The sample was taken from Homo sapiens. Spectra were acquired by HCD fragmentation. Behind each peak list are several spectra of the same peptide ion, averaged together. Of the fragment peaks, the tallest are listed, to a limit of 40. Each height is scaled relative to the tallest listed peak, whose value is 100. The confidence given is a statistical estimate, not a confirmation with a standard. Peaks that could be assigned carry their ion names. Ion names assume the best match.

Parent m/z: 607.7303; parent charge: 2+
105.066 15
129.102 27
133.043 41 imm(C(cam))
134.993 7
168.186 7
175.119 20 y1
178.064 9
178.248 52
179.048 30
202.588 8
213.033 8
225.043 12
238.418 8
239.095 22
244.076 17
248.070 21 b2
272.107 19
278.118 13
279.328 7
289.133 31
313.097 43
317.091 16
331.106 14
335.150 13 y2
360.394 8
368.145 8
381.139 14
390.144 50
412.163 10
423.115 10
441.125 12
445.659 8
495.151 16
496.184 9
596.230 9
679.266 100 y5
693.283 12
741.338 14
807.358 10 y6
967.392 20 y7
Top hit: SC[Carbamidomethyl]C[Carbamidomethyl]KPSC[Carbamidomethyl]C[Carbamidomethyl]R
Certainty: 0.99
Modifications: carbamidomethylation on C2, carbamidomethylation on C3, carbamidomethylation on C7 and carbamidomethylation on C8
Calculated mass: 1213.4461 Da
Share of listed intensity explained: 29%
Bond coverage: 5 of 8
Protein match: Keratin-associated protein 4-3 (KRTAP4-3, Q9BYR4)
Residues the ladder does not order: S1-C2, P5-C7